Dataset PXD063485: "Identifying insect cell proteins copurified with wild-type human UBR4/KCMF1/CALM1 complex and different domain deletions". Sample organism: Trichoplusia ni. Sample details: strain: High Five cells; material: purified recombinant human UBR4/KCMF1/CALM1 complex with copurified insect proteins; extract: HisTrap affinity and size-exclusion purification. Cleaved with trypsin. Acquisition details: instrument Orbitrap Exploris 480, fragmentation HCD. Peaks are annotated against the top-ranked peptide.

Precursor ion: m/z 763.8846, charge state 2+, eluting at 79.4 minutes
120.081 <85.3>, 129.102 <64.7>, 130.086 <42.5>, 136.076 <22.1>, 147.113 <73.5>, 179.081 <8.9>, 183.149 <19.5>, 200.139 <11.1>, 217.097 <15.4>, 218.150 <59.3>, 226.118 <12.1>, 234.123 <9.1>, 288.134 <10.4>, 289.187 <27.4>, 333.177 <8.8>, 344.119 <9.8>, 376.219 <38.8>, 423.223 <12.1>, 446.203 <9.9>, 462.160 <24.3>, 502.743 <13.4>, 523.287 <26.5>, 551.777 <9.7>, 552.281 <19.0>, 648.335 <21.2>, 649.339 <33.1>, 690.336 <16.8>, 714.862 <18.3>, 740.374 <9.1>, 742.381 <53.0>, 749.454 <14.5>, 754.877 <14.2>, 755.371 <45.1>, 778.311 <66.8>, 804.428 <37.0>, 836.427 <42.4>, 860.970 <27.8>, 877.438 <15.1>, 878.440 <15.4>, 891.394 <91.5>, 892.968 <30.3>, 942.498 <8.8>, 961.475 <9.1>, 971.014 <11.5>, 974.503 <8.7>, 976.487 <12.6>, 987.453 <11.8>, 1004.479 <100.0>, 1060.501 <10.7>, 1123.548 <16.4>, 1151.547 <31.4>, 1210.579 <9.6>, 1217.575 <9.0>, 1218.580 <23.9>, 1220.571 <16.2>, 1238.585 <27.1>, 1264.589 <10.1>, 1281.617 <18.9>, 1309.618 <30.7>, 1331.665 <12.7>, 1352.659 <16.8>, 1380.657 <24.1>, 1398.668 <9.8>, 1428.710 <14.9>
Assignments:
1004.479 b8
891.394 b7
120.081 imm. F
147.113 y1
778.311 b6
129.102 y1-H2O
218.150 y2
755.371 prec-NH3²⁺
130.086 y1-NH3
376.219 y4
1151.547 b9
1309.618 b11
289.187 y3
1238.585 b10
523.287 y5
1380.657 b12
136.076 imm. Y
1281.617 a11
1352.659 a12
1123.548 a9
1220.571 b10-H2O
749.454 y7
754.877 prec-H2O²⁺
502.743 b8²⁺
976.487 a8
987.453 b8-NH3
200.139 y2-H2O
446.203 b7²⁺
1210.579 a10
179.081 a1
Match: (carb)-YNREGDLLFSAAK - 45%